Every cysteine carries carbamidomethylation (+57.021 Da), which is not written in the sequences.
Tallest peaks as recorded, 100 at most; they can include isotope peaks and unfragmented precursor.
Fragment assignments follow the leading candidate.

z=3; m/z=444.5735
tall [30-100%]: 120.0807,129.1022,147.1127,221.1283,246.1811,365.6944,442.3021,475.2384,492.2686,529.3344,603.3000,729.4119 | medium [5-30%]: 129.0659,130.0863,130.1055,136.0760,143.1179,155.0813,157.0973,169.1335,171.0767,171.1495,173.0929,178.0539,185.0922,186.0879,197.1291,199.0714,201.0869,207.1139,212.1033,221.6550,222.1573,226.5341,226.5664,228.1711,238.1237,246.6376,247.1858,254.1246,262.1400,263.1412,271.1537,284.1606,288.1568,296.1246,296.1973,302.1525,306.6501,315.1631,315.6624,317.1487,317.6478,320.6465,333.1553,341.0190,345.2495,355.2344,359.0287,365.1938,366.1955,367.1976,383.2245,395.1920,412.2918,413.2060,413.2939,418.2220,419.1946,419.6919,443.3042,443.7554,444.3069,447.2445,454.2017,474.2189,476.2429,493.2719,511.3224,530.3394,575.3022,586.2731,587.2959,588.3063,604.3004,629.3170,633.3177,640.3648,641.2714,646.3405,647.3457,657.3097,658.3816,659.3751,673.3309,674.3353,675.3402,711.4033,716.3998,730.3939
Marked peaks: y1 +K = 147.1127, y2 +V = 246.1811, y3 +V = 345.2495, y4 +P = 442.3021, y4++ = 221.6550, y5 +S = 529.3344, y6 +E = 658.3816, y7 +A = 729.4119, b2 +NR = 271.1537, b3 +F = 418.2220, b4 +G = 475.2384, b4++ = 238.1237, b5 +Q = 603.3000, b5++ = 302.1525, b6 +A = 674.3353, y1-H2O = 129.1022, y1-NH3 = 130.0863, y2-H2O = 228.1711, y5-H2O = 511.3224, y6-H2O = 640.3648, y7-H2O = 711.4033, b2-NH3 = 254.1246, b5-NH3 = 586.2731, b6-NH3 = 657.3097, a4 = 447.2445, a5 = 575.3022, a6 = 646.3405, int SP-CO = 157.0973, int PV-CO = 169.1335, int AE-CO = 173.0929, int SP = 185.0922, int GQ = 186.0879, int PV = 197.1291, int AE = 201.0869, int SPV = 284.1606, int PVV = 296.1973, int FGQ = 333.1553, int ESPV = 413.2060, imm. F = 120.0807, y1-H2O isotope = 130.1055, y4++ isotope = 222.1573, y2 isotope = 247.1858, y4 isotope = 443.3042, b4 isotope = 476.2429, y5 isotope = 530.3394, b5 isotope = 604.3004, a6 isotope = 647.3457, b6 isotope = 675.3402
Interpretation: NRFGQAESPVVK
Chance of being right: 99%
Mods: none | Chemical formula: C58H94N18O18 | Mass error: -0.5 ppm | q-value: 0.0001 | Taxon: Fervidobacterium pennivorans | Measured neutral mass: 1330.699 Da

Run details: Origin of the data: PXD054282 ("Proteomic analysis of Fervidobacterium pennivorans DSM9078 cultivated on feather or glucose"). Biological source: Fervidobacterium pennivorans DSM 9078. Recorded for this sample: strain: DSM 9078; genome: CP003260. Enzyme: trypsin. Mass spectrometer: Orbitrap Exploris 480.